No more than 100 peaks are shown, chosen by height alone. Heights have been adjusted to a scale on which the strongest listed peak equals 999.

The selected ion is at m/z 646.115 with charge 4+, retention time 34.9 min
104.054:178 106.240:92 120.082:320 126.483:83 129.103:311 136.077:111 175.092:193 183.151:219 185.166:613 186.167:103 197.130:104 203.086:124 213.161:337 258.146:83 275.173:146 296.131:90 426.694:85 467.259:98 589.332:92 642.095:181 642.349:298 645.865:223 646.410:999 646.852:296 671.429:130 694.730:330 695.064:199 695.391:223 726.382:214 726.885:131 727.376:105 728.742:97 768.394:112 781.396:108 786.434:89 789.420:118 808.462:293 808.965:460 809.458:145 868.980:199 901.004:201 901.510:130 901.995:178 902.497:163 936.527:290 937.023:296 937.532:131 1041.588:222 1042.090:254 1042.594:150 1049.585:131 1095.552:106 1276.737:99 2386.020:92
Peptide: LVADTPLAGQPLEKVFLEAAKDQK 90%
Modifications: none; Chemical formula: C117H193N29O36; Theoretical neutral mass: 2580.4163 Da; Backbone bonds with an ion: 9 of 23; Protein: Superoxide dismutase (C3Y92_01980, A0A4P6HH44); Protein positions: 78-101; Precursor neutral mass: 2580.431 Da; Stretches of unproven order: L1-V2, A3-T5, P6-L7, G9-Q10, P11-E13, K14-L17, E18-A19, A20-D22, Q23-K24
Fragment annotation: 120.082 (imm F), 129.103 (y1-H2O), 185.166 (a2), 186.167 (a2 iso1), 213.161 (b2), 258.146 (y2-NH3), 275.173 (y2), 589.332 (y5), 694.730 (y19+++), 695.064 (y19+++ iso1), 789.420 (y7), 808.462 (y14++), 808.965 (y14++ iso1), 901.004 (y16++), 901.510 (y16++ iso1), 936.527 (y17++), 937.023 (y17++ iso1), 937.532 (y17++ iso2), 1041.588 (y19++), 1042.090 (y19++ iso1), 1042.594 (y19++ iso2), 1276.737 (y11)

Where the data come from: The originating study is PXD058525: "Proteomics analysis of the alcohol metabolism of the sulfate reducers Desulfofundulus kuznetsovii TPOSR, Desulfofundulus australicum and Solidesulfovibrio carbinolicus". Experimental condition: material: cells; genotype: wild type; treatment: electron donor: ethanol; dose: 20 mM; medium: sulfate basal medium with cobalt and vitamin B12; time: mid-exponential phase. Cleavage enzyme: trypsin. Spectra from Orbitrap Exploris 480, fragmentation method HCD.